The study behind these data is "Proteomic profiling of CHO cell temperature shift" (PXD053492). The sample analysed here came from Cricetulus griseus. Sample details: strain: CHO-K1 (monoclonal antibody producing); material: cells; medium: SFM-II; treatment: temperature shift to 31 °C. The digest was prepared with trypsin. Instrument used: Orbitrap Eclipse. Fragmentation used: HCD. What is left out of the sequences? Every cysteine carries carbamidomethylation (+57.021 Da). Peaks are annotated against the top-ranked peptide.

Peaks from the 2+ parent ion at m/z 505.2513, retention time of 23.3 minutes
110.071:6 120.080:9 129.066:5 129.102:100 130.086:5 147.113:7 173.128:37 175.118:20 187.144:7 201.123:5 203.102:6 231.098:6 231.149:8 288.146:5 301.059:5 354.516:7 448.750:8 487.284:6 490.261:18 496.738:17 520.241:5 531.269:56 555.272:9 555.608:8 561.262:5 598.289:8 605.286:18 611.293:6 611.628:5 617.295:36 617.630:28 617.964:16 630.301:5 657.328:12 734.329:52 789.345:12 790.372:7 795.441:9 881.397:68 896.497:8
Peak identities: 175.118: y1 +R, 490.261: y4 +VSE, 605.286: y5 +D, 734.329: y6 +E, 881.397: y7 +F, 520.241: b4, 496.738: p-NH3++, 120.080: Imm-F
Plausible peptides:
1) KFEDVSER | secure, 99%
PTMs: none
Formula: C43H68N12O16
Precursor error: +0.4 ppm
Intensity explained: 31%
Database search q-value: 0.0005
Source protein: Glutathione synthetase (Gss, G3HAP7)
Residues: 238-245
Species: Cricetulus griseus
Precursor neutral mass: 1008.488 Da
Order taken from the database: V5-E7